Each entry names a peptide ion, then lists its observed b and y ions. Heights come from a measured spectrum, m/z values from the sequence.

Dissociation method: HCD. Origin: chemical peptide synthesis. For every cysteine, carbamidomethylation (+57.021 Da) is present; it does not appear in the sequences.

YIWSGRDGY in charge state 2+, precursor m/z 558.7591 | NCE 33
182.081:0.030 <y_1>;
277.155:0.070 <b_2>;
510.231:0.010 <y_4>;
567.252:0.110 <y_5>;
654.284:0.370 <y_6>;
840.363:1.000 <y_7>;
953.448:0.060 <y_8>

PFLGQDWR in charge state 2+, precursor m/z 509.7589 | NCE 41
175.119:0.640 <y_1>;
245.128:0.300 <b_2>;
358.213:0.020 <b_3>;
361.198:1.000 <y_2>;
476.225:0.030 <y_3>;
661.305:0.240 <y_5>;
774.389:0.310 <y_6>;
921.458:0.190 <y_7>

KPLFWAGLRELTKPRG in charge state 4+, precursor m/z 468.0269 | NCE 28
329.193:0.205 <y_3>;
336.214:0.051 <y_6++>;
399.907:0.051 <y_11+++>;
457.288:0.026 <y_4>;
461.933:0.026 <y_12+++>;
486.307:0.077 <b_4>;
510.956:0.051 <y_13+++>;
535.327:0.026 <y_9++>;
548.651:0.077 <y_14+++>;
563.838:0.410 <y_10++>;
581.002:1.000 <y_15+++>;
599.357:0.333 <y_11++>;
656.382:0.026 <b_11++>;
672.387:0.051 <b_5>;
692.396:0.231 <y_12++>;
706.906:0.077 <b_12++>;
765.931:0.333 <y_13++>;
822.473:0.103 <y_14++>

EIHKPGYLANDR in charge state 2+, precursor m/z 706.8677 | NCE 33
175.119:0.100 <y_1>;
380.193:0.280 <b_3>;
475.226:0.010 <y_4>;
508.288:0.100 <b_4>;
517.275:0.050 <y_9++>;
585.804:0.070 <y_10++>;
588.310:0.010 <y_5>;
751.373:0.010 <y_6>;
808.395:0.040 <y_7>;
905.448:1.000 <y_8>;
1033.542:0.130 <y_9>;
1170.601:0.020 <y_10>